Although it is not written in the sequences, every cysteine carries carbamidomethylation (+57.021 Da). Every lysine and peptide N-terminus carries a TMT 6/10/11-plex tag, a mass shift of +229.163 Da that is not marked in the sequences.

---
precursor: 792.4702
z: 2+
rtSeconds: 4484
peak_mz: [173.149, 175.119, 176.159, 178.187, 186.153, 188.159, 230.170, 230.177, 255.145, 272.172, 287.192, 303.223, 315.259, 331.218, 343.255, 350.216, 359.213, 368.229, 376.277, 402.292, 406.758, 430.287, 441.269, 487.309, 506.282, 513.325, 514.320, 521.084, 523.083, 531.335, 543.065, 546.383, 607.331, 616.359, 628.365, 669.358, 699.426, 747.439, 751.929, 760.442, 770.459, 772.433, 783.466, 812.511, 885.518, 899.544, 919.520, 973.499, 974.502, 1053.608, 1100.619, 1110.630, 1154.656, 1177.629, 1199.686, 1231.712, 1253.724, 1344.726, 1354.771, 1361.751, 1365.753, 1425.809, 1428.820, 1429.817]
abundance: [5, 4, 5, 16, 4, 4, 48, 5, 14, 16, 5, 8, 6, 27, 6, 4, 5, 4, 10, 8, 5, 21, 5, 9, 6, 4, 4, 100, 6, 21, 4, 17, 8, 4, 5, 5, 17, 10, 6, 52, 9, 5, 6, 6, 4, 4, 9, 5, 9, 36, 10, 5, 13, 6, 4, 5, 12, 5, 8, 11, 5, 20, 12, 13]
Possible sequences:
1. TVTPALSSNVLPR (0.99)
Mods: only the fixed ones
Formula: C67[13C]4H123N18[15N]O21
Monoisotopic mass: 1582.9245 Da
Precursor error: +0.8 ppm
Matched intensity: 39%
Bond coverage: 10 of 12
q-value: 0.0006
Protein's organism: Homo sapiens
Neutral mass: 1582.926 Da
Residues the ladder does not order: P4-A5, S8-N9
Assigned peaks:
mz,ion
175.119,y1
230.170,intact tag
255.145,y2-NH3
272.172,y2
303.223,a1
331.218,b1
368.229,y3-NH3
402.292,a2
430.287,b2
513.325,b3-H2O
531.335,b3
699.426,b5
772.433,y7
783.466,prec-H2O²⁺
812.511,b6
885.518,y8
899.544,b7
1053.608,y10
1100.619,b9
1154.656,y11
1199.686,b10
1253.724,y12

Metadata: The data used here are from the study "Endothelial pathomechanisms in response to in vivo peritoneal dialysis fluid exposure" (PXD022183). The sample analysed here came from Homo sapiens. The peptides come from proteins digested with trypsin. MS2 spectra: HCD, acquired on Q Exactive.